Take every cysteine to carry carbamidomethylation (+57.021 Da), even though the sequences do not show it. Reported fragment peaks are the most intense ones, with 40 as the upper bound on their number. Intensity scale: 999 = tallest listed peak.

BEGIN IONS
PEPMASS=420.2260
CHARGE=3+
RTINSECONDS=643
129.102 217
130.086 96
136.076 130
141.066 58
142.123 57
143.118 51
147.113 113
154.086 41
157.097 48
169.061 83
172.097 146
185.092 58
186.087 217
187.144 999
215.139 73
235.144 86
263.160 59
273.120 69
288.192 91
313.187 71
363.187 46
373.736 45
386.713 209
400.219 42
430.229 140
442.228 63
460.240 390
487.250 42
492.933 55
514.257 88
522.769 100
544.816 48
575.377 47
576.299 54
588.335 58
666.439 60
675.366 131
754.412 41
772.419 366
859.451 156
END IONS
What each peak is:
| m/z | ion |
|---|---|
| 147.11 | y1 |
| 363.19 | y3 |
| 460.24 | y4 |
| 588.34 | y5 |
| 675.37 | y6 |
| 772.42 | y7 |
| 386.71 | y7(2+) |
| 859.45 | y8 |
| 430.23 | y8(2+) |
| 522.77 | y10(2+) |
| 215.14 | b2 |
| 400.22 | b4 |
| 487.25 | b5 |
| 129.10 | y1-H2O |
| 130.09 | y1-NH3 |
| 442.23 | y4-H2O |
| 754.41 | y7-H2O |
| 514.26 | y10-NH3(2+) |
| 187.14 | a2 |
| 157.10 | int(SP-CO) |
| 185.09 | int(SP) |
| 186.09 | int(AN) |
| 273.12 | int(ANS) |
| 313.19 | int(PSK) |
Candidates: {"TIANSPSKPSEK": "99%"}
Modified residues: none
Elemental formula: C53H91N15O20
Theoretical neutral mass: 1257.6565 Da
Precursor mass error: -0.2 ppm
Share of listed intensity explained: 78%
Backbone bonds with an ion: 8 of 11
Organism: Homo sapiens
Residues the ladder does not order: T1-I2, A3-N4, S10-E11

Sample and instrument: Species of origin: Homo sapiens. The sample: clinical group: histologically normal; time: adult; material: CD4+ T cells; extract: basic reversed-phase peptide fractionation; method: basic reversed-phase fractionation, LTQ Orbitrap Elite; fraction: 08. Fragmentation used: HCD.